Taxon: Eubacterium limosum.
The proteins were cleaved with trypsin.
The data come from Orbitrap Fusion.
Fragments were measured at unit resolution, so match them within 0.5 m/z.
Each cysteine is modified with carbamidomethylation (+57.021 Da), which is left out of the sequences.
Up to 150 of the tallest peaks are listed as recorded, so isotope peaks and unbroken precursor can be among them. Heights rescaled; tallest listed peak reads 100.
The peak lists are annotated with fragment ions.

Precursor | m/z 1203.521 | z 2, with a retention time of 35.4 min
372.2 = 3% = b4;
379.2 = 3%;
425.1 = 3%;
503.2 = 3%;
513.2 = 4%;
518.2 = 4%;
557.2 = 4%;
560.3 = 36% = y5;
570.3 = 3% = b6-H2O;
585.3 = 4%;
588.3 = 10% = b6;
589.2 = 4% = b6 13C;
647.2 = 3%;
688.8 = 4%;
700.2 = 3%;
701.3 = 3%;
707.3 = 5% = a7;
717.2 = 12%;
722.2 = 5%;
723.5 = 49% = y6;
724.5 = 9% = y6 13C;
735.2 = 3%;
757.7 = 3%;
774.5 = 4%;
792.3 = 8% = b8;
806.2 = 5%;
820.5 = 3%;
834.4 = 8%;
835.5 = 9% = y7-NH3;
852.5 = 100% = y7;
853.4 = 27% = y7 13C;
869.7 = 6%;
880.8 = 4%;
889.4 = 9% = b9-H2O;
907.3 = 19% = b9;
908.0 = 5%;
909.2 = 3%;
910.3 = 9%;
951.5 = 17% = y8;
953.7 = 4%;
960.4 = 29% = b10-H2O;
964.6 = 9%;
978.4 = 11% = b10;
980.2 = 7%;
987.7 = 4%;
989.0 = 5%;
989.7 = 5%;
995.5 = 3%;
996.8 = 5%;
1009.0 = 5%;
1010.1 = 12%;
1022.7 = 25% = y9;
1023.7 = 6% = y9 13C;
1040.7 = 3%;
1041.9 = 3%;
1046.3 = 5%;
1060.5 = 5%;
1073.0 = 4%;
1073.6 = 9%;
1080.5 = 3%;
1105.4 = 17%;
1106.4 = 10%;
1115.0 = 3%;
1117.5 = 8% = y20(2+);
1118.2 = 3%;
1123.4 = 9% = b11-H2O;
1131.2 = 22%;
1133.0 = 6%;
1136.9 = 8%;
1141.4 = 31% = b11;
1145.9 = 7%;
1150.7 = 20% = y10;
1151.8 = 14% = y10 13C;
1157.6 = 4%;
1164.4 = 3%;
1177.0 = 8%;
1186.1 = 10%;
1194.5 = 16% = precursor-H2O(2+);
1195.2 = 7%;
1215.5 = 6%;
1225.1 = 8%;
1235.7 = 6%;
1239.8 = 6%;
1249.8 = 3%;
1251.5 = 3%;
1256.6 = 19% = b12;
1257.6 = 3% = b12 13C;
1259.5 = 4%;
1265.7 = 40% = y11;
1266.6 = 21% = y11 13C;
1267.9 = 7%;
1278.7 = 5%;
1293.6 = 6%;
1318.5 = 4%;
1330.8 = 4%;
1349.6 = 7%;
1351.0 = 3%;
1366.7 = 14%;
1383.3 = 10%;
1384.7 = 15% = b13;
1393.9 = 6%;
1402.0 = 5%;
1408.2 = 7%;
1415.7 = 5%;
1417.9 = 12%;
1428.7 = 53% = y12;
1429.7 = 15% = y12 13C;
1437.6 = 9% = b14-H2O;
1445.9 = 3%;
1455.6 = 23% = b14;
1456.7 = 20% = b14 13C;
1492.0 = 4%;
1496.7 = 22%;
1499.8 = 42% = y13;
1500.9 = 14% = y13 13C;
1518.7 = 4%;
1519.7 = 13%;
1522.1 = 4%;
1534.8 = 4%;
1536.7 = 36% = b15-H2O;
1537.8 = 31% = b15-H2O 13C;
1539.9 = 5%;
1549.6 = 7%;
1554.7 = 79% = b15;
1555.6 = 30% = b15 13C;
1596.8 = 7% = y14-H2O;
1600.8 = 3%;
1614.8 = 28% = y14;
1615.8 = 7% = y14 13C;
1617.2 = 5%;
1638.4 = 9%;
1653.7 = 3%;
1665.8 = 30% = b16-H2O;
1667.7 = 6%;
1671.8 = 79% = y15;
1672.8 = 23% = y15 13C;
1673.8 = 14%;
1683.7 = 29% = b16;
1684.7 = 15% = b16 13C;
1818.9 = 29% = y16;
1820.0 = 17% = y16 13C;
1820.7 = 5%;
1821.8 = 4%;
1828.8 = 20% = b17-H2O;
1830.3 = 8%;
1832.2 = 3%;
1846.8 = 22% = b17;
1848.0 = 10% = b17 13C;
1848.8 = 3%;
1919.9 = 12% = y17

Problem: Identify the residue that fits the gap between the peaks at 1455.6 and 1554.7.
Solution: gap=99.1; residue=valine (V); residue mass=99.1

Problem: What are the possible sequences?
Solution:
1) DGAQDTFGDAYDQAVEYGENLK (confidence 0.99)

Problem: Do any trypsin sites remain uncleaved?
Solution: No missed cleavages.

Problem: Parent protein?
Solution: YtxH domain-containing protein (B2M23_11735, A0AAC9W2Y6), residues 40 to 61; the same sequence is also encoded elsewhere (other genes: 1).